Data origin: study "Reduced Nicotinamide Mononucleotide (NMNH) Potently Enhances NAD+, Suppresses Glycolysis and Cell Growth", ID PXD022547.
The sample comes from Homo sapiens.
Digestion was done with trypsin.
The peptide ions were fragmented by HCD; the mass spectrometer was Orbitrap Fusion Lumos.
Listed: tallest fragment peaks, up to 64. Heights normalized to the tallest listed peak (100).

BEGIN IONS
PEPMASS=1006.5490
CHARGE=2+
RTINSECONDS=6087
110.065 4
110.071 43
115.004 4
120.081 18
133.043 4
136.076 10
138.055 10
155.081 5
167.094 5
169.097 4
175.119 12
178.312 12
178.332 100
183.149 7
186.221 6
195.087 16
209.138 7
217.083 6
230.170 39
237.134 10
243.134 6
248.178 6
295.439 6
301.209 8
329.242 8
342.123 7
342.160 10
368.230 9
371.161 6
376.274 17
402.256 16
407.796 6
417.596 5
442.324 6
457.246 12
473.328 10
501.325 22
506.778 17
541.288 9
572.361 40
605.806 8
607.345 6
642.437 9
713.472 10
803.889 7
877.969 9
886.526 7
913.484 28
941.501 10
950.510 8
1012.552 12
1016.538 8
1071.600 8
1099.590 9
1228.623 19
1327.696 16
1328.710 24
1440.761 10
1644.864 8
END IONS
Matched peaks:
* 368.230 = y3 +HVL
* 301.209 = b1 +(+229.16)-A
* 402.256 = b2 +T
* 501.325 = b3 +V
* 572.361 = b4 +A
* 913.484 = b7 +PED
* 1012.552 = b8 +V
* 1099.590 = b9 +S
* 1228.623 = b10 +E
* 1327.696 = b11 +V
* 1644.864 = b14 +IFG
* 473.328 = a3
* 110.071 = Imm-H
* 120.081 = Imm-F
* 230.170 = tag ion
* 1328.710 = b11+i
Shortlist: {"(+229.16)-ATVAPEDVSEVIFGHVL": "99%"}
Elemental formula: C89[13C]4H147N20[15N]O28
Calculated mass: 2011.0829 Da
Mass error: +0.3 ppm
Matched intensity: 42%
Bond coverage: 10 of 16
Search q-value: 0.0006
Source protein: Acetyl-CoA acetyltransferase, cytosolic (ACAT2, Q9BWD1)
Location: 45-61
Measured neutral mass: 2011.083 Da
Specificity: one end was not made by the enzyme